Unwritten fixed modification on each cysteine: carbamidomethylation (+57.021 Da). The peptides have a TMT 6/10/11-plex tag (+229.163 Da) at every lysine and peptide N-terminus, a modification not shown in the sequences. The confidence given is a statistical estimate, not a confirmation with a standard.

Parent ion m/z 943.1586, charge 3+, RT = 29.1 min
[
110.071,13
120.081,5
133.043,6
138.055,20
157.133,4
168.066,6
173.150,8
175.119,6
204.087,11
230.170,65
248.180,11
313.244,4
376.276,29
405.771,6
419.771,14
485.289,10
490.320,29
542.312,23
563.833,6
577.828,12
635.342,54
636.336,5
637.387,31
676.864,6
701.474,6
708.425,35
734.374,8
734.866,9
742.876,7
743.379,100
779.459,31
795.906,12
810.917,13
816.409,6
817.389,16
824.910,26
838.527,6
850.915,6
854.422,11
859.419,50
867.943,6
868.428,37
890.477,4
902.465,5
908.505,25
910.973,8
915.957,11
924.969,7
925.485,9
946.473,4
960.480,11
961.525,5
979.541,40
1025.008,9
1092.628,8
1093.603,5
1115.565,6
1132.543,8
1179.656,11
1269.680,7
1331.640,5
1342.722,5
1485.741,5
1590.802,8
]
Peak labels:
376.28 → y1
490.32 → y2
637.39 → y3
708.43 → y4
779.46 → y5
908.51 → y6
979.54 → y7
1092.63 → y8
1179.66 → y9
1342.72 → y10
701.47 → b2
838.53 → b3
419.77 → b3++
485.29 → b4++
542.31 → b5++
577.83 → b6++
1269.68 → b7
635.34 → b7++
1485.74 → b9
743.38 → b9++
824.91 → b10++
868.43 → b11++
924.97 → b12++
960.48 → b13++
1025.01 → b14++
961.53 → y7-H2O
676.86 → b8-H2O++
734.37 → b9-H2O++
734.87 → b9-NH3++
859.42 → b11-H2O++
915.96 → b12-H2O++
110.07 → imm. H
120.08 → imm. F
230.17 → tag ion
What it could be:
1. NKHMNADTDYSIAEAAFNK 99%
PTMs: only the fixed ones
Formula: C115[13C]12H198N29[15N]3O38S
Monoisotopic mass: 2826.4579 Da
Precursor error: -1.4 ppm
Bonds covered: 16 of 18
Neutral mass: 2826.454 Da
Residues whose order the peaks leave open: N1-K2, T8-D9

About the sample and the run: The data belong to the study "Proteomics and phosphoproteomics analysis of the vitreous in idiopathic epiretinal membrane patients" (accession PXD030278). The sample material stems from Homo sapiens. Sample conditions: material: vitreous humor. The proteins were cleaved with trypsin. Instrument: Orbitrap Exploris 480, HCD.